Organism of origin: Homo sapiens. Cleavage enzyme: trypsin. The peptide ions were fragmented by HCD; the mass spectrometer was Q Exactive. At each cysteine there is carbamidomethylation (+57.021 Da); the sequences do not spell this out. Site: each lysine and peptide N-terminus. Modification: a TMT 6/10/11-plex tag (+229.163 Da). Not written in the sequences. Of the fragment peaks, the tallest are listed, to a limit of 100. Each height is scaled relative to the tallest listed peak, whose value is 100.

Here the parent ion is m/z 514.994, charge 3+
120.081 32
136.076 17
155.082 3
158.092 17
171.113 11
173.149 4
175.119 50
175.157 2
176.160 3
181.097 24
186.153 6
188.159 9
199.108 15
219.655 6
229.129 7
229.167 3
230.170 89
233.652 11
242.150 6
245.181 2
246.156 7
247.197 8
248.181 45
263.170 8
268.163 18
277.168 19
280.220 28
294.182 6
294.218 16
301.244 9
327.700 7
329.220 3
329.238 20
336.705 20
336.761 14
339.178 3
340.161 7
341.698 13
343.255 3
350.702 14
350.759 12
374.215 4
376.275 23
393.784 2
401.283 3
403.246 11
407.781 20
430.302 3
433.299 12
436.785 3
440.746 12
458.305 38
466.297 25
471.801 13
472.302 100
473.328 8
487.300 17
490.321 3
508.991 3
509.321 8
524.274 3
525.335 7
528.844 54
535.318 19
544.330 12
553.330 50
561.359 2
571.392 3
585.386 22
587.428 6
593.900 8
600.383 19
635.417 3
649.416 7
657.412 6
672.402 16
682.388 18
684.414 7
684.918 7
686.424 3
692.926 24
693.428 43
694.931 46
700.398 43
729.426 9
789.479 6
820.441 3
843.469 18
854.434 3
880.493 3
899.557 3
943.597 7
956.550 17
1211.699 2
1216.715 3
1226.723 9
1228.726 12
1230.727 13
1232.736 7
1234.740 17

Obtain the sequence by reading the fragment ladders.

A precursor at m/z 514.994 with charge 3+ means a neutral mass of 1541.960 Da.

y ions, from the C-terminus, starting at water plus a proton (19.018):
y1 175.119: +156.101 = R
y2 246.156: +71.037 = A
y3 374.215: +128.059 = Q
y4 487.300: +113.085 = L/I
y5 600.383: +113.083 = L/I
y6 729.426: +129.043 = E
y7 843.469: +114.043 = N
y8 956.550: +113.081 = L/I
From: last y ion; to: whole peptide (MH+); difference: 586.42 = K(+229.16) with the terminal +229.16

In the b series, reading runs from the N-terminus and begins at a proton (1.007):
b1 587.428: +586.421 = K(+229.16) with the terminal +229.16
b? 943.597: +356.169 = a gap (residues unknown)

The peptide KLNEILQAR is the match, with a theoretical mass of 1541.966 Da. The steps do not tell L from I, so the letters chosen there are not shown by the ladders.

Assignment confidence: 0.99
Marked peaks:
175.119: y1+
246.156: y2+
374.215: y3+
487.300: y4+
600.383: y5+
729.426: y6+
843.469: y7+
956.550: y8+
587.428: b1+
294.218: b1++
350.759: b2++
407.781: b3++
943.597: b4+
472.302: b4++
528.844: b5++
585.386: b6++
649.416: b7++
158.092: y1-NH3+
229.129: y2-NH3+
508.991: p-H2O+++
509.321: p-NH3+++
230.170: tag ion